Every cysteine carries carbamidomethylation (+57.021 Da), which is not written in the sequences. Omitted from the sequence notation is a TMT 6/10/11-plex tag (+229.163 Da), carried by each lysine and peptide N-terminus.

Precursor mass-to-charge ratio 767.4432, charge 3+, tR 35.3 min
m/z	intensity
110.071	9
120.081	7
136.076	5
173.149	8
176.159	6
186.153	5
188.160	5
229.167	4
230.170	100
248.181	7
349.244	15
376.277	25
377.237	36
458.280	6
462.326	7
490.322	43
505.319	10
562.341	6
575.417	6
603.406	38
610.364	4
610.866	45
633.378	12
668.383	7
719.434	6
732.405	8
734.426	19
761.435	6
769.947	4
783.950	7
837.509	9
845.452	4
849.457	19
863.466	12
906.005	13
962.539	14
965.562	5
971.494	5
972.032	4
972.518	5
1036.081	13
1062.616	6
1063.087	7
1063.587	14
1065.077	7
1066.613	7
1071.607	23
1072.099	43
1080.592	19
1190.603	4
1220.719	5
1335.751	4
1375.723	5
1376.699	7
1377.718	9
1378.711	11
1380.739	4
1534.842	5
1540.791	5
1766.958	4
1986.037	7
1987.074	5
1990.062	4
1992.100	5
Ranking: {"FLIYAQDKETQEK": 0.99}
Chemical formula: C97[13C]12H173N20[15N]3O30
Theoretical neutral mass: 2299.3032 Da
Mass error: +2.0 ppm
Cleavages seen: 12 of 12
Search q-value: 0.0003
Protein match: Cadherin-2 (CDH2, P19022)
Observed mass: 2299.308 Da
Order taken from the database: none
Fragment ions: {"120.081": "Imm-F", "136.076": "Imm-Y", "230.170": "cleaved tag", "349.244": "a1", "376.277": "y1", "377.237": "b1", "462.326": "a2", "490.322": "b2", "505.319": "y2", "575.417": "a3", "603.406": "b3", "610.866": "y6^2", "633.378": "y3", "668.383": "y7^2", "719.434": "b8^2", "732.405": "y8^2", "734.426": "y4", "761.435": "p-H2O^3", "783.950": "b9^2", "837.509": "b5", "845.452": "y5-H2O", "849.457": "y10^2", "863.466": "y5", "906.005": "y11^2", "962.539": "y12^2", "965.562": "b6", "1080.592": "b7", "1220.719": "y6", "1335.751": "y7", "1534.842": "y9"}

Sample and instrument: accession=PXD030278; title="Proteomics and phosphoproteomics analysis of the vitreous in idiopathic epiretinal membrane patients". organism=Homo sapiens. Sample details: material: vitreous humor. Proteins were subjected to digestion with trypsin. Instrument: Orbitrap Exploris 480 (fragmentation by HCD).